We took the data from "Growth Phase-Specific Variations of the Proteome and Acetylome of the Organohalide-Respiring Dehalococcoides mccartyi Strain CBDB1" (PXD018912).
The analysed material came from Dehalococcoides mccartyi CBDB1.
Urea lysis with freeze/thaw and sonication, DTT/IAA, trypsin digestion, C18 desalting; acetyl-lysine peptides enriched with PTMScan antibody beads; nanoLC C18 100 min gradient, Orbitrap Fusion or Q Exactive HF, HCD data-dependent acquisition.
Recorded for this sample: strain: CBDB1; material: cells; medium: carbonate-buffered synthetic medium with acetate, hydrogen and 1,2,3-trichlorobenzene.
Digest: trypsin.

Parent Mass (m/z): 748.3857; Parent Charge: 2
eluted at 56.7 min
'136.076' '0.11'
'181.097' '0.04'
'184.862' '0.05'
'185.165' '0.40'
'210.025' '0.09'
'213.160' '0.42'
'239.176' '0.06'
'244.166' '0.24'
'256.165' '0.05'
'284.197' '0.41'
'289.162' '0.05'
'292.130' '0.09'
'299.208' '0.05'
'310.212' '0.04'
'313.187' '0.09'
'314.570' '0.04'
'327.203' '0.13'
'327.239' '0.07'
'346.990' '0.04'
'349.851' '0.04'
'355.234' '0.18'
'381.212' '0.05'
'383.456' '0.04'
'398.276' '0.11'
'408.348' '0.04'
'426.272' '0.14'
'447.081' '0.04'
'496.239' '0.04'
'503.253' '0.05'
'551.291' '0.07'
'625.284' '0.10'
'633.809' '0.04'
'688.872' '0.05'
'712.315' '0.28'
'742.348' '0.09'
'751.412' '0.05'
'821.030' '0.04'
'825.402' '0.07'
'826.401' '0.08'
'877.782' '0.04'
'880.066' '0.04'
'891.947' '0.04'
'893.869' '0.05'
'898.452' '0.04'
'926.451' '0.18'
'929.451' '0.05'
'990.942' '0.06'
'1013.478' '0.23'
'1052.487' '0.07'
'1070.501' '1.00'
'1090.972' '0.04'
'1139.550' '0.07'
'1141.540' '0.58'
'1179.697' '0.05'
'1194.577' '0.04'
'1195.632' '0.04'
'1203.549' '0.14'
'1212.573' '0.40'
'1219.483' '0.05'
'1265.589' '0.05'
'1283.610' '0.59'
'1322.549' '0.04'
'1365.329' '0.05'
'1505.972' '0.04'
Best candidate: VLAAAGSTISEDSFK, probability 99%
Chemical formula: C65H106N16O24; Matched intensity: 68%; Bonds covered: 11 of 14; Protein: DNA-directed RNA polymerase subunit beta (rpoB, Q3ZX01)
What each peak is: y3 = 381.212, y4 = 496.239, y5 = 625.284, y6 = 712.315, y7 = 825.402, y8 = 926.451, y9 = 1013.478, y10 = 1070.501, y11 = 1141.540, y12 = 1212.573, y13 = 1283.610, b2 = 213.160, b3 = 284.197, b4 = 355.234, b5 = 426.272, y10-18 = 1052.487, a2 = 185.165, a4 = 327.239, a5 = 398.276, LAA internal = 256.165, LAAA internal = 327.203